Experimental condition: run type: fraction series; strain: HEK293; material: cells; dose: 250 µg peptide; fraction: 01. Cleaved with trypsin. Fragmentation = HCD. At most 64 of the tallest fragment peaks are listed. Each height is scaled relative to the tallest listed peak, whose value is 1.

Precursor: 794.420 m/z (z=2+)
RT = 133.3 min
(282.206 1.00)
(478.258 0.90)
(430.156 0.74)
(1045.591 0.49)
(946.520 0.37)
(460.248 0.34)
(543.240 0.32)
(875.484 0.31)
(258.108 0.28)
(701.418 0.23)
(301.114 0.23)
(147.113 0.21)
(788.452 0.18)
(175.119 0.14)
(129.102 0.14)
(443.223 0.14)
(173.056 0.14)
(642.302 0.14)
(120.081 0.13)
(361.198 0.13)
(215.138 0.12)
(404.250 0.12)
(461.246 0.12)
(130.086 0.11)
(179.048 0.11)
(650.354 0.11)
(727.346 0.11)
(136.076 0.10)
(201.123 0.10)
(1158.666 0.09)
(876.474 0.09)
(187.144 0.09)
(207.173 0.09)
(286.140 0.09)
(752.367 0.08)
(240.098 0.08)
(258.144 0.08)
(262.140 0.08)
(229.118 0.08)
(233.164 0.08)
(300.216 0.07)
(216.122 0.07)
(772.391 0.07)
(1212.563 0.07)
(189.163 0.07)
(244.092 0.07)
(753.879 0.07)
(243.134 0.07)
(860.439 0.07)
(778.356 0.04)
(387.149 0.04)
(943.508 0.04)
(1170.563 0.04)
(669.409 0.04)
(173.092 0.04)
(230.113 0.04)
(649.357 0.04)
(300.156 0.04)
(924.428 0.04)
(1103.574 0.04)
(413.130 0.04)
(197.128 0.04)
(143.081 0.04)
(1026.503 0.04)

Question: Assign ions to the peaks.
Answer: 129.102 y1-H2O | 130.086 y1-NH3 | 147.113 y1 | 173.056 b1 | 258.144 int VAS | 301.114 b2 | 404.250 y4 | 413.130 b3-NH3 | 430.156 b3 | 543.240 b4 | 642.302 b5 | 701.418 y7 | 788.452 y8 | 875.484 y9 | 946.520 y10 | 1045.591 y11 | 1158.666 y12

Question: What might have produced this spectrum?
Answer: (+43.01)-EQEIVASSPSLSGLK, fairly high, 90%

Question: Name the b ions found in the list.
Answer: b1, b2, b3, b4 and b5.